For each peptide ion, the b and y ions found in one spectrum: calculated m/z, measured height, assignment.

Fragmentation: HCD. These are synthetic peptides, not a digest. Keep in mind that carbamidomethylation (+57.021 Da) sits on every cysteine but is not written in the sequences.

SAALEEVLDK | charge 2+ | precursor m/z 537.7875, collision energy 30
147.113 [15] y1+; 159.076 [74] b2+; 230.114 [59] b3+; 262.140 [13] y2+; 343.198 [6] b4+; 375.224 [20] y3+;
423.234 [9] y7++; 458.753 [4] y8++; 472.240 [3] b5+; 474.292 [12] y4+; 603.335 [29] y5+; 732.377 [93] y6+;
845.461 [69] y7+; 916.499 [100] y8+; 928.462 [7] b9+; 987.536 [5] y9+

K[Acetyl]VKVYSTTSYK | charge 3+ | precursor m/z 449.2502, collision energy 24
147.113 [24] y1+; 199.108 [4] y3++; 249.632 [17] y4++; 270.181 [21] b2+; 300.155 [20] y5++; 310.176 [23] y2+;
330.708 [17] b5++; 343.671 [5] y6++; 374.224 [21] b6++; 397.208 [55] y3+; 398.276 [15] b3+; 424.747 [5] b7++;
425.203 [4] y7++; 497.345 [61] b4+; 498.256 [100] y4+; 538.785 [21] y9++; 588.319 [10] y10++; 599.304 [75] y5+;
660.408 [40] b5+; 686.336 [94] y6+; 747.440 [23] b6+; 849.399 [13] y7+

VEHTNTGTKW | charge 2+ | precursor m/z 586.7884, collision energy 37
205.097 [52] y1+; 229.118 [25] b2+; 333.192 [75] y2+; 366.177 [100] b3+; 434.240 [8] y3+; 467.225 [45] b4+;
472.733 [41] y8++; 484.743 [3] b9++; 491.261 [14] y4+; 537.254 [10] y9++; 581.268 [25] b5+; 592.309 [21] y5+;
682.315 [19] b6+; 706.352 [32] y6+; 739.337 [25] b7+; 807.400 [65] y7+; 840.385 [21] b8+; 944.458 [37] y8+;
968.480 [9] b9+; 1073.501 [3] y9+

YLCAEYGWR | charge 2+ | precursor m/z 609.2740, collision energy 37
175.119 [23] y1+; 277.155 [11] b2+; 361.198 [3] y2+; 418.220 [19] y3+; 437.185 [5] b3+; 581.283 [47] y4+;
710.326 [30] y5+; 781.363 [51] y6+; 941.393 [100] y7+; 1054.477 [13] y8+

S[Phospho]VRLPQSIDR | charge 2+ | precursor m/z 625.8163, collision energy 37
175.119 [70] y1+; 290.146 [3] y2+; 358.190 [8] y6++; 403.230 [3] y3+; 414.732 [2] y7++; 423.175 [3] b3+;
490.262 [5] y4+; 492.783 [10] y8++; 542.317 [100] y9++; 618.321 [3] y5+; 715.373 [68] y6+; 828.457 [39] y7+

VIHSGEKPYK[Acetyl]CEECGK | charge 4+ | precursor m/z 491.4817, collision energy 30
147.113 [16] y1+; 182.586 [2] y3++; 204.134 [48] y2+; 213.160 [13] b2+; 312.161 [2] b6++; 350.219 [48] b3+;
364.165 [100] y3+; 376.208 [4] b7++; 391.644 [8] y6++; 394.549 [21] b10+++; 424.735 [5] b8++; 437.251 [11] b4+;
476.697 [5] y7++; 493.208 [81] y4+; 494.272 [7] b5+; 506.267 [33] b9++; 584.256 [72] y14+++; 591.319 [94] b10++;
606.755 [16] y9++; 621.950 [39] y15+++; 622.250 [77] y5+; 623.315 [19] b6+; 670.802 [7] y10++; 671.335 [34] b11++;
735.856 [16] b12++; 751.410 [15] b7+; 763.834 [8] y12++; 782.281 [51] y6+; 800.377 [4] b13++; 807.350 [47] y13++;
875.880 [2] y14++; 952.386 [4] y7+; 1212.502 [6] y9+

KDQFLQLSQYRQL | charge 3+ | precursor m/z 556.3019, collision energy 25
132.102 [7] y1+; 244.129 [4] b2+; 260.160 [4] y2+; 290.166 [3] y4++; 316.674 [18] b5++; 354.195 [8] y5++;
372.188 [9] b3+; 380.703 [45] b6++; 397.711 [19] y6++; 416.262 [20] y3+; 437.245 [18] b7++; 454.253 [13] y7++;
480.761 [24] b8++; 518.283 [5] y8++; 519.256 [32] b4+; 544.790 [2] b9++; 579.325 [79] y4+; 626.322 [2] b10++;
632.340 [52] b5+; 648.359 [2] y10++; 704.373 [9] b11++; 707.383 [73] y5+; 760.399 [90] b6+; 768.402 [22] b12++;
794.416 [100] y6+; 873.483 [27] b7+; 907.500 [37] y7+; 960.515 [5] b8+; 1035.558 [5] y8+; 1088.573 [2] b9+

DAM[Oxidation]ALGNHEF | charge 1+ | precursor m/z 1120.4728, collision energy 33
187.071 [4] b2+; 295.129 [4] y2+; 334.107 [36] b3+; 405.144 [44] b4+; 432.188 [100] y3+; 518.228 [13] b5+;
546.231 [24] y4+; 575.249 [6] b6+; 603.252 [55] y5+; 689.292 [4] b7+; 716.336 [35] y6+; 787.373 [24] y7+;
826.351 [24] b8+; 955.394 [17] b9+; 1005.446 [4] y9+

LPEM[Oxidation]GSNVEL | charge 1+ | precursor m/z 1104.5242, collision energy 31
211.144 [23] b2+; 261.145 [8] y2+; 340.187 [36] b3+; 487.222 [65] b4+; 544.244 [39] b5+; 631.276 [28] b6+;
745.319 [92] b7+; 765.345 [15] y7+; 844.387 [100] b8+; 973.430 [80] b9+; 991.440 [73] y9+

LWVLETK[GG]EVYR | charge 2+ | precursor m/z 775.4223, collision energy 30
175.119 [7] y1+; 300.171 [100] b2+; 338.182 [8] y2+; 399.239 [34] b3+; 437.251 [5] y3+; 455.243 [2] y6++;
512.323 [3] b4+; 519.764 [1] y7++; 566.293 [8] y4+; 576.306 [8] y8++; 625.841 [13] y9++; 641.366 [2] b5+;
718.880 [9] y10++; 808.431 [15] y5+; 909.479 [43] y6+; 1038.521 [60] y7+; 1151.605 [82] y8+; 1250.674 [62] y9+;
1436.753 [1] y10+